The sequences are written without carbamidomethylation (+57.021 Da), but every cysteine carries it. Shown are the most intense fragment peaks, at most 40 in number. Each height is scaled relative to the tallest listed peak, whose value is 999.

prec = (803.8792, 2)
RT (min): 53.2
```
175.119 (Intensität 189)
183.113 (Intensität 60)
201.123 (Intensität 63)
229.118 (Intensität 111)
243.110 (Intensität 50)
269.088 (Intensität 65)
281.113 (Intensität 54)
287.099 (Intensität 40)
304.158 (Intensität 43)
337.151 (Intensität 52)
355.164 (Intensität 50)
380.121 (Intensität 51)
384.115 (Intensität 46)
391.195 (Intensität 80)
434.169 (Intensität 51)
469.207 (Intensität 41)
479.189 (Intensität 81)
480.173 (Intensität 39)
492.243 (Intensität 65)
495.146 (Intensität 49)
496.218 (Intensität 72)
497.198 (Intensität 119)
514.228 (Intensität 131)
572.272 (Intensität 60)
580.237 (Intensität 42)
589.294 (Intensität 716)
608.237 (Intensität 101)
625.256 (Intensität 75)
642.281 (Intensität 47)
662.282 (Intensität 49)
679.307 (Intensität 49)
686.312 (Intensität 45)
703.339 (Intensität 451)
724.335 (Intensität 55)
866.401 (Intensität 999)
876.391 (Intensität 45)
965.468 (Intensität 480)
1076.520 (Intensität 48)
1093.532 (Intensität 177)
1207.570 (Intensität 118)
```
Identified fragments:
175.119,y1
201.123,a2
229.118,b2
243.110,NQ internal
287.099,DGN internal
304.158,y2
391.195,y3
492.243,y4
496.218,b5-H2O
497.198,b5-NH3
514.228,b5
572.272,y5-NH3
589.294,y5
625.256,b6-NH3
642.281,b6
686.312,y6-NH3
703.339,y6
724.335,b7-NH3
866.401,y7
965.468,y8
1093.532,y9
1207.570,y10
Candidate sequences:
* LDGNNQVYNPTSER	99%
Mass error: +3.4 ppm
Bond coverage: 11 of 13
Protein's organism: Caenorhabditis elegans

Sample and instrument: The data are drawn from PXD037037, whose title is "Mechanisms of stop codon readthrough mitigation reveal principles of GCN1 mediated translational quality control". The study covers Caenorhabditis elegans and Homo sapiens. Digest: trypsin. Measured on Q Exactive HF (HCD).